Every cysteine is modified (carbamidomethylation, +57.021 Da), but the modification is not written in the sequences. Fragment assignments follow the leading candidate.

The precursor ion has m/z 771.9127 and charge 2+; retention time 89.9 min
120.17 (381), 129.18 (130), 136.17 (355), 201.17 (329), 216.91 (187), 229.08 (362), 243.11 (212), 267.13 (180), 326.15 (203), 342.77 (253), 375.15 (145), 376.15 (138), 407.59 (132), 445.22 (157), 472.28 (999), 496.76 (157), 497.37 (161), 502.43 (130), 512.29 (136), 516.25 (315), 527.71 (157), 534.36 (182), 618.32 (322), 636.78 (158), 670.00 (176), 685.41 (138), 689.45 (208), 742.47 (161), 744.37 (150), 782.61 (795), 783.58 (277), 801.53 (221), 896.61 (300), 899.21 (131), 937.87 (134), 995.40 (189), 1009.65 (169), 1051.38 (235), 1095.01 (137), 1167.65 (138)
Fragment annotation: 375.15 y3 | 472.28 y4 | 685.41 y6 | 782.61 y7 | 896.61 y8 | 1009.65 y9 | 1167.65 y11 | 229.08 b2 | 534.36 b5 | 129.18 y1-H2O | 445.22 b4-H2O | 516.25 b5-H2O | 744.37 b7-NH3 | 201.17 a2 | 120.17 imm F | 783.58 y7 13C
Proposed sequence: DLFSALNPNVPLDK
Confidence in the match: secure, 99%
Modified residues: none
Molecular formula: C70H111N17O22
Theoretical neutral mass: 1541.8090 Da
Explained intensity: 53%
Backbone bonds with an ion: 8 of 13
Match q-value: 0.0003
Order taken from the database: D1-L2, S4-A5, N9-V10, L12-K14

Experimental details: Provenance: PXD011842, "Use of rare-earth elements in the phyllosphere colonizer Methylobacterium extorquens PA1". Organism(s): Methylorubrum extorquens PA1. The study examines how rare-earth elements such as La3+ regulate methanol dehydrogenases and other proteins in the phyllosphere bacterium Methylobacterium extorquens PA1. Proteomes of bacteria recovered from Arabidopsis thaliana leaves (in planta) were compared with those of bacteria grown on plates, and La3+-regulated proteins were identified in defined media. The sample: strain: PA1; material: bacterial cells. The sample was digested using trypsin. MS/MS on Orbitrap Fusion, fragmentation by HCD. Low-resolution MS/MS; allow 0.5 m/z on fragment masses.